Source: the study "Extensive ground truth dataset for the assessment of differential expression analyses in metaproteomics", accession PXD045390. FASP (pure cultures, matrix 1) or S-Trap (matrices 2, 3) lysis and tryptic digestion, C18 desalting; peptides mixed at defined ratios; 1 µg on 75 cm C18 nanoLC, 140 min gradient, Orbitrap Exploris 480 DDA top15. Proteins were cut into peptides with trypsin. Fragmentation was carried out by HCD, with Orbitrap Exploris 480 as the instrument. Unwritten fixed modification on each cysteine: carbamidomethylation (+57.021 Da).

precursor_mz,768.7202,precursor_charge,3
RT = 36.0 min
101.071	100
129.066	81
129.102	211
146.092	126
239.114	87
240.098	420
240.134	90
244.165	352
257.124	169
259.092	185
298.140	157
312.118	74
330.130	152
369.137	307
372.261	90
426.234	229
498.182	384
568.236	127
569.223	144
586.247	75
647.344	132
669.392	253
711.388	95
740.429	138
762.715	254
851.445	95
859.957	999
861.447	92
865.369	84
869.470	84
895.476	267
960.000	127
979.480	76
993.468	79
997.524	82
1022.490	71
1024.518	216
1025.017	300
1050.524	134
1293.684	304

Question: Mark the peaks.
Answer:
244.165,y2
372.261,y3
669.392,y6
740.429,y7
869.470,y8
997.524,y9
1293.684,y12
647.344,y12^2+
711.388,y13^2+
859.957,y16^2+
895.476,y17^2+
960.000,y18^2+
1024.518,y19^2+
257.124,b2
586.247,b5
129.102,y1-18
426.234,y8-18^2+
851.445,y16-17^2+
239.114,b2-18
240.098,b2-17
369.137,b3-17
498.182,b4-17
568.236,b5-18
569.223,b5-17
865.369,b8-18
993.468,b9-18
1022.490,b19-17^2+
101.071,a1
762.715,precursor-18^3+
240.134,internal-APA
259.092,internal-EE
298.140,internal-EAP
312.118,internal-EEA-18
330.130,internal-EEA
1025.017,y19^2+ M+1

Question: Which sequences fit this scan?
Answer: QQEEAPAEKPAQQEAPAEKPK
Match confidence: firm
Alternatives: none found